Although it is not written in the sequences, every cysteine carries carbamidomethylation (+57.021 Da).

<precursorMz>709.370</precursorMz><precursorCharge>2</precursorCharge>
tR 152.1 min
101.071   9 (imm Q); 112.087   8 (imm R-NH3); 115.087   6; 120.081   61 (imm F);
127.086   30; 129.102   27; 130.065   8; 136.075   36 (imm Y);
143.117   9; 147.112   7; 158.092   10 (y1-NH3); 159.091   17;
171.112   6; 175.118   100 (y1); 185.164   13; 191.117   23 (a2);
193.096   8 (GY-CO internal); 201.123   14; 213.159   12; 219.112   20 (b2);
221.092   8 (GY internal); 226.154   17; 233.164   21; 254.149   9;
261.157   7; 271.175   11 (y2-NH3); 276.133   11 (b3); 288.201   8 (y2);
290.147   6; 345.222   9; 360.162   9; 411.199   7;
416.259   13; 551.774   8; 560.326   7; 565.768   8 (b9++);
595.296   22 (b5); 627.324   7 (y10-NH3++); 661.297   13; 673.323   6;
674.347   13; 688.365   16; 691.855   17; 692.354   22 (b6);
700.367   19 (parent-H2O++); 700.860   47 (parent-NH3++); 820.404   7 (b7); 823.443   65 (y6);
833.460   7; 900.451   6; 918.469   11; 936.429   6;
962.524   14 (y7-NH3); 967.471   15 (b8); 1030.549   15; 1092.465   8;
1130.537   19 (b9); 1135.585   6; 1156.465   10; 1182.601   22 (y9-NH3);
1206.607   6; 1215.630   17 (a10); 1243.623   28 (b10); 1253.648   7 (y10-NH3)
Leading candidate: FAGYRPQFYIR
Conf.: 99%
Close rivals: -
PTMs: none | Explained intensity: 61% | Neutral mass: 1416.725 Da | Termini: one end was not made by the enzyme

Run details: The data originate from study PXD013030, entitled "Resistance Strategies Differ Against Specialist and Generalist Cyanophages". The sample: organism: Synechococcus; treatment: cyanophage infection. Protein cleavage by trypsin. The peptide ions were fragmented by HCD; the mass spectrometer was Q Exactive.